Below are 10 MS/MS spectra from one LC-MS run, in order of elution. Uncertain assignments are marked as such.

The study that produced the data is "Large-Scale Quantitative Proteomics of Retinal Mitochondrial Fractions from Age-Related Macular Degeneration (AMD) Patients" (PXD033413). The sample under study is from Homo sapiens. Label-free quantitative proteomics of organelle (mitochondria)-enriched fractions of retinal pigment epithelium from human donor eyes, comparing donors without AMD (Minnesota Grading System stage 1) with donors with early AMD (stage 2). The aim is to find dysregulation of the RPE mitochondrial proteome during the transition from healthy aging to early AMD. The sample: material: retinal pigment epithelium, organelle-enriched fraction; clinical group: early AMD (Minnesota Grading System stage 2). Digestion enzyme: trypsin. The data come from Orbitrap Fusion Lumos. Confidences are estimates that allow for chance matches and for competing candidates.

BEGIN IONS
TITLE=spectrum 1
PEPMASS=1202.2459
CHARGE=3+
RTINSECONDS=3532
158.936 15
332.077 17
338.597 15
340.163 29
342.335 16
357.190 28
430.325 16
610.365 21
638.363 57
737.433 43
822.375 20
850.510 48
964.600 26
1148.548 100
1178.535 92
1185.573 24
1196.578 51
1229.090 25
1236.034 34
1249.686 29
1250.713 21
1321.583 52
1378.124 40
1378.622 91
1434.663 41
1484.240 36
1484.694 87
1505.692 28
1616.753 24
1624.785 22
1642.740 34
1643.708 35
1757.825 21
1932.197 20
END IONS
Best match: KNNPAIVIIGNN(+0.98)GQIHYDHQNDGASQALASC(+57.02)QR
Match confidence: very likely, 90%
Alternatives: none found
Marked peaks: 340.163 (b(3)-NH3+), 357.190 (b(3)+), 610.365 (a(6)+), 638.363 (b(6)+), 737.433 (b(7)+), 850.510 (b(8)+), 1148.548 (y(11)+), 1178.535 (y(21)++), 1196.578 (precursor-NH3+++), 1229.090 (b(22)++), 1236.034 (y(22)++), 1249.686 (b(12)+), 1321.583 (y(24)++), 1378.124 (y(25)++), 1378.622 (y(25)++ 13C), 1434.663 (y(26)++), 1484.240 (b(28)-NH3++), 1505.692 (y(14)+), 1624.785 (y(30)++), 1642.740 (y(15)+)

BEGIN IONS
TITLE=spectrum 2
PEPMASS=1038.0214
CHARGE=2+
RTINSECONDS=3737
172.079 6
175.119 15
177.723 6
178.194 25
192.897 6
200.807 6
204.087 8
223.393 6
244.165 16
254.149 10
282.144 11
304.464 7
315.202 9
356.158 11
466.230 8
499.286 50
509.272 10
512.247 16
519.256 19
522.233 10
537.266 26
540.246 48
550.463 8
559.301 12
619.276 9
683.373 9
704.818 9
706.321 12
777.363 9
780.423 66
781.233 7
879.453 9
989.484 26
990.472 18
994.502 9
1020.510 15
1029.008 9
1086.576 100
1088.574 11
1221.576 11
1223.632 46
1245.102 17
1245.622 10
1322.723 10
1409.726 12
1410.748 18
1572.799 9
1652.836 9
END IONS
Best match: GSGVTTYSVHPGTVQ(+0.98)SELVR
Match confidence: likely, 75%
Alternatives: none found
Marked peaks: 175.119 (y(1)+), 499.286 (y(4)-NH3+), 879.453 (y(16)-NH3++), 989.484 (b(10)+), 1029.008 (precursor-H2O++), 1086.576 (y(10)+), 1223.632 (y(11)+), 1322.723 (y(12)+), 1409.726 (y(13)+), 1572.799 (y(14)+)

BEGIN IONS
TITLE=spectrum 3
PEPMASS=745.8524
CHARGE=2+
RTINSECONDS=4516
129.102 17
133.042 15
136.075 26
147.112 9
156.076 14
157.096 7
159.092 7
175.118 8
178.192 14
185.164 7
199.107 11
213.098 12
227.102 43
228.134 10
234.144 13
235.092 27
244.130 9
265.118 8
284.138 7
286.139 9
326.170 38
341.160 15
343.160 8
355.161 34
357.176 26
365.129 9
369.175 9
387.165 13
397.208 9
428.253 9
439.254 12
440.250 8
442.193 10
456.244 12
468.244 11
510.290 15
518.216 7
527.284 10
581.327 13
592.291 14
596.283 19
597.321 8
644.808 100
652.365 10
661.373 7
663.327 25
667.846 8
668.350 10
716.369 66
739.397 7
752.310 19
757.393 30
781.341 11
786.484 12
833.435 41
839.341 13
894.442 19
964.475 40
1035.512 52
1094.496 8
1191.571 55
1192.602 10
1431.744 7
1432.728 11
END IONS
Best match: AAPEVLASPEQYTD
Match confidence: very likely, 90%
Alternatives: none found
Marked peaks: 136.075 (imm. Y), 235.092 (y(2)+), 369.175 (b(4)+), 440.250 (a(5)+), 468.244 (b(5)+), 581.327 (b(6)+), 652.365 (b(7)+), 739.397 (b(8)+), 752.310 (y(6)+), 839.341 (y(7)+)

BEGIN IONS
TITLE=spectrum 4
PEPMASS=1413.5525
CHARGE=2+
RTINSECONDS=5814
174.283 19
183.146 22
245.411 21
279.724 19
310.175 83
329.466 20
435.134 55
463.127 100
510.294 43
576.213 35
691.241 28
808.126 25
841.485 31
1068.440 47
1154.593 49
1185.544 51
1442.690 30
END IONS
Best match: C(+39.99)DGFLDC(+57.02)SDESDEKAC(+57.02)SDELTVYK
Match confidence: long shot, 35%
Alternatives: none found
Marked peaks: 310.175 (y(2)+), 435.134 (a(4)+), 463.127 (b(4)+), 510.294 (y(4)+), 576.213 (b(5)+), 691.241 (b(6)+), 1068.440 (y(18)++), 1185.544 (y(10)+), 1442.690 (y(12)+)

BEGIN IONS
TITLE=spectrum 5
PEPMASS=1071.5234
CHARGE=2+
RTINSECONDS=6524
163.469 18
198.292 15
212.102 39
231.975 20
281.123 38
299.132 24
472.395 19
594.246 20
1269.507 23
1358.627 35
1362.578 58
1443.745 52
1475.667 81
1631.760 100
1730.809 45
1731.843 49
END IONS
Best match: NPSIVGVLC(+57.02)TD(-18.01)SQGLNLGC(+57.02)R
Match confidence: long shot, 25%
Alternatives: NPSIVGVLC(+57.02)T(-18.01)DSQGLNLGC(+57.02)R (long shot, 10%); NPSIVGVLC(+57.02)TDS(-18.01)QGLNLGC(+57.02)R (long shot, 5%)
The site of the modification is ambiguous.
Marked peaks (best match): 212.102 (b(2)+), 281.123 (b(3)-H2O+), 299.132 (b(3)+), 1362.578 (y(12)+), 1475.667 (y(13)+), 1631.760 (y(15)+), 1730.809 (y(16)+)

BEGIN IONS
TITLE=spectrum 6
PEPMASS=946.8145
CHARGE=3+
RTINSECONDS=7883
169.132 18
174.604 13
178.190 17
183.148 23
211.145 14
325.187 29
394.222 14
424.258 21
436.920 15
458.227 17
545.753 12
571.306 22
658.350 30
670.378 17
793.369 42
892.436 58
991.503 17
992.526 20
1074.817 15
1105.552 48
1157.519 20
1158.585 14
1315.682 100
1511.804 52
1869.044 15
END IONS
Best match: LSDALAVEDDQVAPVPLNVVETS(+27.99)SSVR
Match confidence: long shot, 10%
Alternatives: LSDALAVEDDQVAPVPLNVVETSS(+27.99)SVR (long shot, 10%); LSDALAVEDDQVAPVPLNVVETSSS(+27.99)VR (long shot, 10%); LSDALAVEDDQVAPVPLNVVET(+27.99)SSSVR (long shot, 5%)
The site of the modification is ambiguous.
Marked peaks (best match): 183.148 (internal PL-CO), 211.145 (internal PL), 325.187 (internal PLN), 424.258 (internal VPLN), 571.306 (b(6)+), 658.350 (y(12)++), 670.378 (b(7)+), 793.369 (y(7)+), 892.436 (y(8)+), 991.503 (y(9)+), 1105.552 (y(10)+), 1157.519 (b(11)+), 1315.682 (y(12)+), 1511.804 (y(14)+)

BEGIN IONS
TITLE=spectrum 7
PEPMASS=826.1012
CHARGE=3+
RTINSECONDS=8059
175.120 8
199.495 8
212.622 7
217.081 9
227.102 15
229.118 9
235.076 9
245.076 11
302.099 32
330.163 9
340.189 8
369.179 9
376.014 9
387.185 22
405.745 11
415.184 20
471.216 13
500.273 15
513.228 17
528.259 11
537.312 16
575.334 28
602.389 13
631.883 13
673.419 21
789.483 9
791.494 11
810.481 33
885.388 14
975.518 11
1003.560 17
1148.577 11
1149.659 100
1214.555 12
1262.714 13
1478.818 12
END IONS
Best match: IN(+0.98)EGIGQGDLSELPELHALTAGLK
Match confidence: very likely, 85%
Alternatives: none found
Marked peaks: 217.081 (internal SE), 227.102 (internal PE), 229.118 (b(2)+), 245.076 (internal N(+0.98)E), 302.099 (internal N(+0.98)EG), 330.163 (a(3)+), 340.189 (internal ELP), 387.185 (a(4)+), 405.745 (y(8)++), 415.184 (b(4)+), 500.273 (a(5)+), 528.259 (b(5)+), 575.334 (y(11)++), 602.389 (y(6)+), 631.883 (y(12)++), 673.419 (y(7)+), 810.481 (y(8)+), 885.388 (b(9)+), 1149.659 (y(11)+), 1214.555 (b(12)+), 1478.818 (y(14)+)

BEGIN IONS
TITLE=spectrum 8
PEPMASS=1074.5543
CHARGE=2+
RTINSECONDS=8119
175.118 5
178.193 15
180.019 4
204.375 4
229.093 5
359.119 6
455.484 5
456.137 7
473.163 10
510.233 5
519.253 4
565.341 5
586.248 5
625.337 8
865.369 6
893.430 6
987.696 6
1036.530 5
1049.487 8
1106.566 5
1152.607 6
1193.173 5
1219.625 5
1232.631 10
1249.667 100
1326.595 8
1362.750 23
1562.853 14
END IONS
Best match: NNEDISIIPPLFTVSVD(-18.01)HR
Match confidence: long shot, 25%
Alternatives: NNEDISIIPPLFT(-18.01)VSVDHR (long shot, 10%); NNEDISIIPPLFTVS(-18.01)VDHR (long shot, 5%)
The site of the modification is ambiguous.
Marked peaks (best match): 175.118 (y(1)+), 229.093 (b(2)+), 359.119 (internal NED), 456.137 (b(4)-NH3+), 473.163 (b(4)+), 586.248 (b(5)+), 625.337 (y(11)++), 1152.607 (y(10)+), 1232.631 (y(11)-NH3+), 1249.667 (y(11)+), 1362.750 (y(12)+), 1562.853 (y(14)+)

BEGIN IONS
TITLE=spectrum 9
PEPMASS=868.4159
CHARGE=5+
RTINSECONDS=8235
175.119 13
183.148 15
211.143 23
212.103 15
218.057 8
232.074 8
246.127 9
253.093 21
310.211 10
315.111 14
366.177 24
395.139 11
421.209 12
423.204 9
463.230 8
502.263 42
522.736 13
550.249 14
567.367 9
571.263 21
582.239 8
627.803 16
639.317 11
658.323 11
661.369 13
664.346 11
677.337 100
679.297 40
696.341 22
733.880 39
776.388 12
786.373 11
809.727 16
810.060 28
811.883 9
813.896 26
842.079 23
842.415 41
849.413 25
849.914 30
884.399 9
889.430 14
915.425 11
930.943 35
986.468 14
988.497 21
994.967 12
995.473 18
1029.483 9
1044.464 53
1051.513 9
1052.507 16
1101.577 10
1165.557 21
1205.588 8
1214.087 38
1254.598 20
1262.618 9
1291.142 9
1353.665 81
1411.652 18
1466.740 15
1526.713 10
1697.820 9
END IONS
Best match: DHLPPPEEEPLVLMC(+57.02)GPPPMIQYAC(+57.02)LPNLD(-18.01)HVGHPTER
Match confidence: very likely, 85%
Alternatives: none found
Marked peaks: 175.119 (y(1)+), 183.148 (internal LP-CO), 211.143 (internal LP), 212.103 (internal PN), 218.057 (internal C(+57.02)G), 232.074 (internal AC(+57.02)), 253.093 (b(2)+), 310.211 (internal PLV), 315.111 (internal C(+57.02)GP), 366.177 (b(3)+), 395.139 (internal YAC(+57.02)), 421.209 (internal PPPE), 423.204 (internal PPPM), 463.230 (b(4)+), 502.263 (y(4)+), 522.736 (b(9)++), 550.249 (internal PPPEE), 571.263 (b(10)++), 582.239 (internal PPEEE), 627.803 (b(11)++), 639.317 (y(5)+), 664.346 (internal PPPMIQ), 677.337 (b(12)++), 679.297 (internal PPPEEE), 696.341 (y(6)+), 733.880 (b(13)++), 786.373 (b(7)+), 809.727 (y(21)+++), 810.060 (y(21)+++ 13C), 813.896 (y(14)++), 842.079 (y(22)+++), 842.415 (y(22)+++ 13C), 849.413 (y(15)++), 849.914 (y(15)++ 13C), 915.425 (b(8)+), 930.943 (y(16)++), 986.468 (y(17)-NH3++), 994.967 (y(17)++), 995.473 (y(17)++ 13C), 1029.483 (y(9)+), 1044.464 (b(9)+), 1051.513 (y(18)++), 1165.557 (y(20)++), 1214.087 (y(21)++), 1254.598 (b(11)+), 1262.618 (y(22)++), 1353.665 (b(12)+), 1466.740 (b(13)+), 1697.820 (y(15)+)

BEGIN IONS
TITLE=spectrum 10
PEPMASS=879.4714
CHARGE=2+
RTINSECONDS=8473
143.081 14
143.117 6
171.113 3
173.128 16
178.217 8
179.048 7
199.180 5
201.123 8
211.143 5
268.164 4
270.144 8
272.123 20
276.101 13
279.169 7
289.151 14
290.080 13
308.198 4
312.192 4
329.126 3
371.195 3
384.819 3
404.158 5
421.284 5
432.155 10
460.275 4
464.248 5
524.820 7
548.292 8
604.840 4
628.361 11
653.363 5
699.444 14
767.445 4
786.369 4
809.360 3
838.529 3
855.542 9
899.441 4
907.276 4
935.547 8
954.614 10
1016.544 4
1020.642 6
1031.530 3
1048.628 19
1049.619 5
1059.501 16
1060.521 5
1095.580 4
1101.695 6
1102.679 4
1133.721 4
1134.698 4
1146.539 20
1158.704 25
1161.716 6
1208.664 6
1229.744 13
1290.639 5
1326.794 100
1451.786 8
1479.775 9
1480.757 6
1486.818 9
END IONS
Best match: AAEC(+57.02)PAGFVRPPLIIF
Match confidence: near certain, 99%
Alternatives: none found
Marked peaks: 143.081 (b(2)+), 211.143 (internal PL), 272.123 (b(3)+), 279.169 (y(2)+), 290.080 (internal EC(+57.02)), 308.198 (internal PPL), 329.126 (internal C(+57.02)PA), 404.158 (a(4)+), 421.284 (internal PPLI), 432.155 (b(4)+), 699.444 (y(6)+), 855.542 (y(7)+), 954.614 (y(8)+), 1059.501 (b(10)+), 1158.704 (y(10)+), 1229.744 (y(11)+), 1326.794 (y(12)+), 1451.786 (a(14)+), 1479.775 (b(14)+), 1486.818 (y(13)+)